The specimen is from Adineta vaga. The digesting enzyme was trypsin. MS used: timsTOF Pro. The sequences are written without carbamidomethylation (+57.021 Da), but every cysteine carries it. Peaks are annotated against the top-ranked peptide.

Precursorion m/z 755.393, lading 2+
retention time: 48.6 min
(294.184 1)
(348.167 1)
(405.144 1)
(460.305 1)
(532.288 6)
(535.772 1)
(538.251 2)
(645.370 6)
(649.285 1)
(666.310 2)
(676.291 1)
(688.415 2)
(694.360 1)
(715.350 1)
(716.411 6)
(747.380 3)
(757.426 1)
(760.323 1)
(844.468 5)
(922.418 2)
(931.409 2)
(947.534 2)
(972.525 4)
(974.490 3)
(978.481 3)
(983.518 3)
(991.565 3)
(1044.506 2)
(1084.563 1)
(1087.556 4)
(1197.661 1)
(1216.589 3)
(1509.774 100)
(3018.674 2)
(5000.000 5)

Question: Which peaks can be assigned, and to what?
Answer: y2 at 294.184, b4 at 532.288, b9-NH3++ at 535.772, y4 at 538.251, b5 at 645.370, y5-NH3 at 649.285, y5 at 666.310, a6 at 688.415, b6 at 716.411, b7 at 844.468, b8 at 972.525, y8 at 978.481, b9 at 1087.556, b10 at 1216.589, precursor at 1509.774

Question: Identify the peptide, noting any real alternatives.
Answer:
#1 RIFDIAQQDEFK, probability 99%